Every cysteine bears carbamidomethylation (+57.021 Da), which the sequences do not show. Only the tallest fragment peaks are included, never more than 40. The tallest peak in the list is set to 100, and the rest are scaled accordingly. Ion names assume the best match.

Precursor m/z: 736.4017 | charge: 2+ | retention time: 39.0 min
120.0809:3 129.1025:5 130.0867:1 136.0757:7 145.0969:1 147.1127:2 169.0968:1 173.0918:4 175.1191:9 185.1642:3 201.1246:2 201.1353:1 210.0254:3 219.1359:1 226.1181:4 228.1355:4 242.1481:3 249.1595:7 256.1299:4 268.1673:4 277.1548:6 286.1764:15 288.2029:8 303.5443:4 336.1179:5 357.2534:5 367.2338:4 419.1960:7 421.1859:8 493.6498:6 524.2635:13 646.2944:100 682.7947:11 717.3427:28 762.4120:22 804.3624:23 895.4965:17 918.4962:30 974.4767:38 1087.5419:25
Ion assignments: 129.1025 (y1-H2O), 130.0867 (y1-NH3), 145.0969 (a2), 147.1127 (y1), 169.0968 (internal AP), 173.0918 (b2), 201.1246 (internal IS), 226.1181 (internal PQ), 256.1299 (internal SAP), 268.1673 (b3-H2O), 286.1764 (b3), 367.2338 (b4-H2O), 421.1859 (y4), 646.2944 (y6), 717.3427 (y7), 804.3624 (y8), 974.4767 (y10), 1087.5419 (y11)
Sequence: TALVLGISAPQGCGK (prob. 0.99)
Modified residues: only the fixed ones
Molecular formula: C63H110N18O20S
Mass error: +1.6 ppm
Intensity explained: 61%
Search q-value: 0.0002
Source protein: Uncharacterized protein (CHLRE_12g542300v5, A0A2K3D6U6)
Taxon: Chlamydomonas reinhardtii

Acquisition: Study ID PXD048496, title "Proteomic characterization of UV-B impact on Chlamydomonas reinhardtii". In terms of species, the sample is from Chlamydomonas reinhardtii. Sample conditions: material: cells, membrane-enriched pellet; treatment: UV-B; time: 16 h; medium: High Salt Medium. Cleavage enzyme: trypsin. Acquisition was done on Q Exactive HF.